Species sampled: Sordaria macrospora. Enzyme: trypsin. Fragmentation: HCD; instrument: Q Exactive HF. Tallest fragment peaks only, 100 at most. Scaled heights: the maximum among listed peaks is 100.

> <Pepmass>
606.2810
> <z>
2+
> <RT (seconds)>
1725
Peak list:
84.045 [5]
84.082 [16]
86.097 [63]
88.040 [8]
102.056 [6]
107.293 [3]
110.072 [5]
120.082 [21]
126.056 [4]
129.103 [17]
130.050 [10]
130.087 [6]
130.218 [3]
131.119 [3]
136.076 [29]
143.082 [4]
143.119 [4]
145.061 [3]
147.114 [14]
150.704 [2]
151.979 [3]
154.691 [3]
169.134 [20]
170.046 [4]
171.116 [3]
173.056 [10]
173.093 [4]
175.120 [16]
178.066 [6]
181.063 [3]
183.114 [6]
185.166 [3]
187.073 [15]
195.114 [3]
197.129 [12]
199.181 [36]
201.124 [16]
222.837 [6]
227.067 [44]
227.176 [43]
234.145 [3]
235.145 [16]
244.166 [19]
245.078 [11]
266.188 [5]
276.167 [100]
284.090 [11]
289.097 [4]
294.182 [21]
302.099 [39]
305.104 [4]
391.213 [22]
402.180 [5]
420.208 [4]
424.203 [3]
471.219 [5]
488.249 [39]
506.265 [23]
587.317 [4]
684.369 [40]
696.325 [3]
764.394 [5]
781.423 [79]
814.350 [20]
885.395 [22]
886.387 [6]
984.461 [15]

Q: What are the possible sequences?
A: (ac)-SDGEPPVPDTR (confidence 0.99)

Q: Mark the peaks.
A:
276.167 y2
781.423 y7
227.067 b2-H2O
684.369 y6
488.249 y4
302.099 b3
506.265 int PPVPD
391.213 y7++
294.182 int PPV
169.134 int PV-CO
175.120 y1
187.073 int GE
197.129 int PV
284.090 b3-H2O
245.078 b2
173.056 int DG
130.050 b1
88.040 D immonium
102.056 a1
764.394 y7-NH3
84.045 E-H2O immonium
471.219 y4-NH3
587.317 y5
195.114 int PP
145.061 int DG-CO

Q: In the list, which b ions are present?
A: b1, b2 and b3.

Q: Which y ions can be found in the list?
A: y1, y2, y4, y5, y6 and y7.

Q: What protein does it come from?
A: pyridoxal kinase (SMACR_04882, A0A8S8ZXR6), residues 2 to 12.

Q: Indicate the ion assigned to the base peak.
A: At m/z 276.167: y2, corresponding to the last 2 residues (TR), charge 1+.